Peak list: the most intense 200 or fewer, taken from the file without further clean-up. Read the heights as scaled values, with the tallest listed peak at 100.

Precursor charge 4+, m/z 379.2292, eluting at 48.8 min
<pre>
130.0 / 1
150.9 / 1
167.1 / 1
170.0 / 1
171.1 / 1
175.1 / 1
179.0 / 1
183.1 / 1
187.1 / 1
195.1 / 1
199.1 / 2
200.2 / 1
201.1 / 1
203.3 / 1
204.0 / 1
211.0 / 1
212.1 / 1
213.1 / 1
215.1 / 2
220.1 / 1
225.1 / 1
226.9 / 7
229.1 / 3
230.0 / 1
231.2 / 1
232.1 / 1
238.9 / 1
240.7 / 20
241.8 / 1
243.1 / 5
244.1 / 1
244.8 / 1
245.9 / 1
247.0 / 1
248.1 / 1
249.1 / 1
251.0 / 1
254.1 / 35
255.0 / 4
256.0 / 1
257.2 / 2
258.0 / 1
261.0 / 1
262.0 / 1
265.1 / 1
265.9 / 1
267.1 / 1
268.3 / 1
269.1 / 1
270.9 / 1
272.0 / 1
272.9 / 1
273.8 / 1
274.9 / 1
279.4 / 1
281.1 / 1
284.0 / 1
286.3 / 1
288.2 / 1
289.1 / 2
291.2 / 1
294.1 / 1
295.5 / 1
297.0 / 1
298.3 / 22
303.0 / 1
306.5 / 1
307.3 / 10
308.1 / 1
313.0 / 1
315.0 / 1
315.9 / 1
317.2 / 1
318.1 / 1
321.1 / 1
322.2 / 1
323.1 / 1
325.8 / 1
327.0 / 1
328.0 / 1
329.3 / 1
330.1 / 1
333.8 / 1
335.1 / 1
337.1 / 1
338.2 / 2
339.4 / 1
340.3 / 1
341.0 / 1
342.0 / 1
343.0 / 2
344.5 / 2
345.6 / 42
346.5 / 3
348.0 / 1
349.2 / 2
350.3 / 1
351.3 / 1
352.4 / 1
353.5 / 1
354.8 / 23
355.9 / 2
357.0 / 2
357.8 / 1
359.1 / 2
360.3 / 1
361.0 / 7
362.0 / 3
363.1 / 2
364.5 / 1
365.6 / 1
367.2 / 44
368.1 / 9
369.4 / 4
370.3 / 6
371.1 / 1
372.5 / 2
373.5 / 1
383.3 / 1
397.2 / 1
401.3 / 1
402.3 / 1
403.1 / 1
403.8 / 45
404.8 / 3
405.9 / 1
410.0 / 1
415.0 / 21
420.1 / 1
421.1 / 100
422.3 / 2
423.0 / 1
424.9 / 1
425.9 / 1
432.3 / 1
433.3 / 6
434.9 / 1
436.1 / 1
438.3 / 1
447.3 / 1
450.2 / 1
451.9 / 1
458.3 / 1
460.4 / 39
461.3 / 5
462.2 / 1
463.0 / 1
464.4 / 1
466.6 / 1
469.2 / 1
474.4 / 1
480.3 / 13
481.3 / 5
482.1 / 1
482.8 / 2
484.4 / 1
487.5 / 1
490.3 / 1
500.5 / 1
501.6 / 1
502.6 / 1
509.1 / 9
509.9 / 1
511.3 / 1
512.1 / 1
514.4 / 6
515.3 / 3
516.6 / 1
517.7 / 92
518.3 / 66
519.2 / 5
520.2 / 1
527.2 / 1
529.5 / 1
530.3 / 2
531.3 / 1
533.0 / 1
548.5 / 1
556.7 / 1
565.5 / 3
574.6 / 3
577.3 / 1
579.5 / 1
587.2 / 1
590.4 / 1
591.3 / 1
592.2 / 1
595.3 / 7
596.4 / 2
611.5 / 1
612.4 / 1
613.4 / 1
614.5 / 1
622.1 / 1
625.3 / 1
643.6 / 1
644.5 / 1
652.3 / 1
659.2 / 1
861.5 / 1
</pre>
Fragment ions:
y7²⁺	403.8
y8²⁺	460.4
y9²⁺	517.7
y10²⁺	574.6
y11³⁺	421.1
b2	254.1
b3	367.2
b4	480.3
b4²⁺	240.7
b5²⁺	298.3
b6²⁺	354.8
y11-H2O³⁺	415.0
y9³⁺ or b6-H2O²⁺	345.6
y9-H2O²⁺ or y9-NH3²⁺	509.1
b3 M+1	368.1
b4 M+1	481.3
Putative peptide: RPLLDLGHPLLNR
Posterior probability: 99%
Calculated mass: 1512.8889 Da
Mass error: -0.8 ppm
Explained intensity: 66%
Precursor neutral mass: 1512.888 Da
Stretches of unproven order: R1-P2, G7-R13

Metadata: Protease for the digest: trypsin. The data were collected using CID fragmentation. Low-resolution MS/MS; allow 0.5 m/z on fragment masses.